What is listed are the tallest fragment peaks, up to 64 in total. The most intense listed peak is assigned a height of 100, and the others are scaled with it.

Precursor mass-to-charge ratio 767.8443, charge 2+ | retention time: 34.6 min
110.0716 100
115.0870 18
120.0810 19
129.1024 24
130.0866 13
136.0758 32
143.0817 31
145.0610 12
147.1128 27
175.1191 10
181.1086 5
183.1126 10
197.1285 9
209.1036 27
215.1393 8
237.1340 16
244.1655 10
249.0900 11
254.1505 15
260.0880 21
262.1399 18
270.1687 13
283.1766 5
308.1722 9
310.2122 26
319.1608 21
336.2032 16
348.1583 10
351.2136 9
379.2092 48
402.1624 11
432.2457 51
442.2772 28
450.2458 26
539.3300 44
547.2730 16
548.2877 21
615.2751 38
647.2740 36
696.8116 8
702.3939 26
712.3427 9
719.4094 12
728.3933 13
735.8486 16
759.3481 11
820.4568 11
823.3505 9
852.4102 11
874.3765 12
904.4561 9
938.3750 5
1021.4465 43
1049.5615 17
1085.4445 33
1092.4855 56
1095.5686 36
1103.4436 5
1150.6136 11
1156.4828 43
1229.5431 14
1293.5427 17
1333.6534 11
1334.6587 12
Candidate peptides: {"[Carbamyl]-VVHAFDM[Oxidation]EDLGDK": "90%"}
Modifications: carbamylation on the N-terminus and oxidation on M7; Precursor error: -1.9 ppm; Intensity explained: 63%; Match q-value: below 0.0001; Organism: Mus musculus; Order taken from the database: M7-E8
Peak annotations:
imm H: 110.07
a1: 115.09
imm F: 120.08
y1-H2O: 129.10
y1-NH3: 130.09
b1: 143.08
y1: 147.11
int. HA-CO: 181.11
int. HA: 209.10
int. VH: 237.13
y2: 262.14
int. VHA: 308.17
y3: 319.16
a3: 351.21
b3: 379.21
y4: 432.25
b4: 450.25
y5: 547.27
y11-CH4SO++: 615.28
y11++: 647.27
y12++: 696.81
b6: 712.34
precursor-CH4SO++: 735.85
y7-CH4SO: 759.35
y7: 823.35
y8-CH4SO: 874.38
y8: 938.38
y9-CH4SO: 1021.45
y9: 1085.44
y10-CH4SO: 1092.49
b9: 1103.44
y10: 1156.48
y11-CH4SO: 1229.54
y11: 1293.54

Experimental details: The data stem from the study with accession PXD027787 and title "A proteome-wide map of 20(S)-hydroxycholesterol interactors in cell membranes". Taxonomy: Mus musculus. The sample: strain: NIH3T3; material: cell lysate; extract: biotinylated 20(S)-hydroxycholesterol probe pulldown. Cleaved with trypsin. MS/MS fragmentation: HCD.